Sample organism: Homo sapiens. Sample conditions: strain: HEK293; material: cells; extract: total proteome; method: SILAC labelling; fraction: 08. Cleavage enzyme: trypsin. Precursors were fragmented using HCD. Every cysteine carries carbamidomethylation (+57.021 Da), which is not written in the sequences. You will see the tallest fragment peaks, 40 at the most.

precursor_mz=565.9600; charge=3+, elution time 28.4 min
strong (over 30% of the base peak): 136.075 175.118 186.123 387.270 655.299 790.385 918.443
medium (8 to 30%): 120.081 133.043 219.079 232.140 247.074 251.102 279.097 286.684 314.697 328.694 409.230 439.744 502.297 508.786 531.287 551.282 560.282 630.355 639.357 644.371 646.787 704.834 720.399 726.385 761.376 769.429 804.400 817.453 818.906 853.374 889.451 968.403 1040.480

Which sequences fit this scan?
RRTIESYCQDVLR
Certainty: high, 90%

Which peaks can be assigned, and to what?
Imm-C(cam)	133.043
Imm-Y	136.075
y1	175.118
internal SY	251.102
b5++	328.694
y3	387.270
y4	502.297
precursor-NH3+++	560.282
y5	630.355
b5-NH3	639.357
b10-NH3++	646.787
b10++	655.299
b11++	704.834
b6-NH3	726.385
b12++	761.376
y6	790.385
b7-NH3	889.451
y8	1040.480

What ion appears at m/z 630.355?
That peak, m/z 630.355, is y5: the last 5 residues (QDVLR), charge 1+.

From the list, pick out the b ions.
b5, b10, b11 and b12.

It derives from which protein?
Guanine nucleotide-binding protein-like 3-like protein (GNL3L, Q9NVN8), residues 82 to 94.

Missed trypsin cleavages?
2, located after R1 and R2.